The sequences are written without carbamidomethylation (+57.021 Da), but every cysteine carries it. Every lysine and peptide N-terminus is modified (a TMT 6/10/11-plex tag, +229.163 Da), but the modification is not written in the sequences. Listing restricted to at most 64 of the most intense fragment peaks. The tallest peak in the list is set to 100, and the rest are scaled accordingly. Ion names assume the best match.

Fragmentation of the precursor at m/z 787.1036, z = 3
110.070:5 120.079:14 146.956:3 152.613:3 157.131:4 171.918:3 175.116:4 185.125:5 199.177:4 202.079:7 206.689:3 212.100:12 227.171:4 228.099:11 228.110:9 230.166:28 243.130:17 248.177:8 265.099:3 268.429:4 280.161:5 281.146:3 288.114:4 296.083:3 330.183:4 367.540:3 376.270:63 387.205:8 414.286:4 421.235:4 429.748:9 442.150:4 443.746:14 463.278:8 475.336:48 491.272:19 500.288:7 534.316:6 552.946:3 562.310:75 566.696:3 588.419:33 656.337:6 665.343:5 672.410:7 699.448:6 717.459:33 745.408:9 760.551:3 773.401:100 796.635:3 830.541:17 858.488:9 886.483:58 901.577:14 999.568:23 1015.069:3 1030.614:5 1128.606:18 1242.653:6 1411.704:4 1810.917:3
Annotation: y1 at 376.270 | y2 at 475.336 | y3 at 588.419 | y4 at 717.459 | y5 at 830.541 | y6 at 901.577 | y7 at 1030.614 | b3 at 491.272 | b4 at 562.310 | b6 at 773.401 | b7 at 886.483 | b8 at 999.568 | b9 at 1128.606 | b10 at 1242.653 | y4-H2O at 699.448 | a3 at 463.278 | a4 at 534.316 | a6 at 745.408 | a7 at 858.488 | int(AL-CO) at 157.131 | int(AL) at 185.125 | int(IL-CO) at 199.177 | int(NS) at 202.079 | int(PN) at 212.100 | int(IL) at 227.171 | int(LE) at 243.130 | int(SEA) at 288.114 | imm F at 120.079 | cleaved tag at 230.166
Sequences that fit:
1. GGFAPNILENSEALELVK, probability 99%
Modifications: only the fixed ones | Molecular formula: C101[13C]8H177N23[15N]2O32 | Protein match: Gamma-enolase (Eno2, P17183) | Protein's organism: Mus musculus | Measured neutral mass: 2358.289 Da | Order taken from the database: G1-F3, P5-N6

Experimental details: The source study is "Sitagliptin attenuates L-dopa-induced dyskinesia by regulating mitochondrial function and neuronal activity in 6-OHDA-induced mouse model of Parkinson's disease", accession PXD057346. Sampled organism(s): Mus musculus. Sample conditions: run type: fraction series; material: striatum; mixed conditions: vehicle + L-dopa and sitagliptin + L-dopa; fraction: fraction 03. The sample was digested using trypsin. The peptide ions were fragmented by HCD; the mass spectrometer was Orbitrap Exploris 240.